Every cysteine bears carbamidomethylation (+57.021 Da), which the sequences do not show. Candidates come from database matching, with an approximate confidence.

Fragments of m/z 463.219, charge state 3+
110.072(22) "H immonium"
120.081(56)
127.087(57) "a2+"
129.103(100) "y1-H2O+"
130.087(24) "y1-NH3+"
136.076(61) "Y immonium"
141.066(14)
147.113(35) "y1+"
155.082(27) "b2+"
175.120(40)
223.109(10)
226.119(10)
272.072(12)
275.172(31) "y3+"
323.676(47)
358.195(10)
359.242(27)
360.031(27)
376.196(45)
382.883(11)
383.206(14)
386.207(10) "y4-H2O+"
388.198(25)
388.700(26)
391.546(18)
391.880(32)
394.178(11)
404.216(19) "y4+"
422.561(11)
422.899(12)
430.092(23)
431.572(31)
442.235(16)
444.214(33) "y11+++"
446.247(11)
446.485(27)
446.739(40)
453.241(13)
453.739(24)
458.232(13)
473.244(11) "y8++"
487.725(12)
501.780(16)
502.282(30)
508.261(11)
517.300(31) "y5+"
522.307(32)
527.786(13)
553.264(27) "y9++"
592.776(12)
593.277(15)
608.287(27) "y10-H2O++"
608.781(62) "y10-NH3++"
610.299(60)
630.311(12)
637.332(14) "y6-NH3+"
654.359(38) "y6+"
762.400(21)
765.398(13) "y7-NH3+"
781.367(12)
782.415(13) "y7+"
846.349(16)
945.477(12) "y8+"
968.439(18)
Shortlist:
- GPQCYQHLEGAK - confident
Elemental formula: C59H90N18O19S
Theoretical neutral mass: 1386.6350 Da
Bonds covered: 10 of 11
Source protein: Histone-lysine N-methyltransferase EZH2 (EZH2, Q15910)
Specificity: one end was not made by the enzyme

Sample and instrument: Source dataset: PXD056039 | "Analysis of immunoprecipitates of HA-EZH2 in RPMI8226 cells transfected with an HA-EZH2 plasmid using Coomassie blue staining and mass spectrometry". organism=Homo sapiens. Proteolysis: trypsin. The mass spectrometer used was LTQ Orbitrap, with HCD as the fragmentation method.